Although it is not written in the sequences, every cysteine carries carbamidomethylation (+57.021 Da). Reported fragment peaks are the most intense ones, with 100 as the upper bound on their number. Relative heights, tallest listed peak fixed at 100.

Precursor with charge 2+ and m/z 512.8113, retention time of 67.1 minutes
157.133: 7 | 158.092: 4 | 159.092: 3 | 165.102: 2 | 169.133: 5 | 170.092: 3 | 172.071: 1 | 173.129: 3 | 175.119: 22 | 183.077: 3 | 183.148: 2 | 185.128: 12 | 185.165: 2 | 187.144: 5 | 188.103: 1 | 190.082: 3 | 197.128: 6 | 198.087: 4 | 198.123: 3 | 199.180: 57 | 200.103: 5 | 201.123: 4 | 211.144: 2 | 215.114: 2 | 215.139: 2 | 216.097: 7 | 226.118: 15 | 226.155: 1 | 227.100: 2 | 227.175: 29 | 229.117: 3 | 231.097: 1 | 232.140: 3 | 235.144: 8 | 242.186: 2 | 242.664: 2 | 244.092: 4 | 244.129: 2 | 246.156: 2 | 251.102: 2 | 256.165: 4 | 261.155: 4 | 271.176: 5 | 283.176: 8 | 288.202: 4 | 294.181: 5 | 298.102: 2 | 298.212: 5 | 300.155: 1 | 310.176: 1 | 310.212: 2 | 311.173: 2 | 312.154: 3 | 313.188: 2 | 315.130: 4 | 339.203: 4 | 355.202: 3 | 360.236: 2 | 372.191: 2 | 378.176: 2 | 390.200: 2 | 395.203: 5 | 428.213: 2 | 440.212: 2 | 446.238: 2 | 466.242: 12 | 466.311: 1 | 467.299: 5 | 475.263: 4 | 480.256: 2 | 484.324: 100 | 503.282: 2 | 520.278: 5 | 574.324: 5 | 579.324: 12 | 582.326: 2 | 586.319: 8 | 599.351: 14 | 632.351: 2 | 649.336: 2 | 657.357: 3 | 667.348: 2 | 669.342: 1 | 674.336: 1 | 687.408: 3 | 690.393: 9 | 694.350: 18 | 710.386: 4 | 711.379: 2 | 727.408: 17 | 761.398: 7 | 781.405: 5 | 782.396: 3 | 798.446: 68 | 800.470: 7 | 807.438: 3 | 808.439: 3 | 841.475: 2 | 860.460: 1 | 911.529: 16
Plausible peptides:
1. ILAQDPVLR | high
Modifications: none | Chemical formula: C46H81N13O13 | Precursor error: +0.4 ppm | Protein: AsmA family protein (SPO0945, Q5LUV7) | Residues: 105-113 | Organism: Ruegeria pomeroyi | Neutral mass: 1023.608 Da | Order not fixed by the main ion series: P6-V7
Explained peaks: 175.119 = y1; 288.202 = y2; 484.324 = y4; 242.664 = y4++; 599.351 = y5; 727.408 = y6; 798.446 = y7; 911.529 = y8; 227.175 = b2; 298.212 = b3; 158.092 = y1-NH3; 271.176 = y2-NH3; 466.311 = y4-H2O; 467.299 = y4-NH3; 582.326 = y5-NH3; 710.386 = y6-NH3; 355.202 = y6-H2O++; 199.180 = a2; 157.133 = int(LA-CO); 169.133 = int(PV-CO); 185.128 = int(LA); 197.128 = int(PV); 200.103 = int(AQ); 216.097 = int(QD-CO); 244.092 = int(QD); 310.212 = int(PVL); 312.154 = int(DPV); 313.188 = int(LAQ); 315.130 = int(AQD); 428.213 = int(LAQD); 440.212 = int(QDPV)

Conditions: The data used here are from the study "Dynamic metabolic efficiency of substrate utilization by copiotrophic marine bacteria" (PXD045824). The study's record names Alteromonas macleodii and Ruegeria pomeroyi DSS-3. Sample details: strain: DSS-3; material: cells; medium: acetate. Proteolysis: trypsin. The instrument in this experiment was Orbitrap Fusion.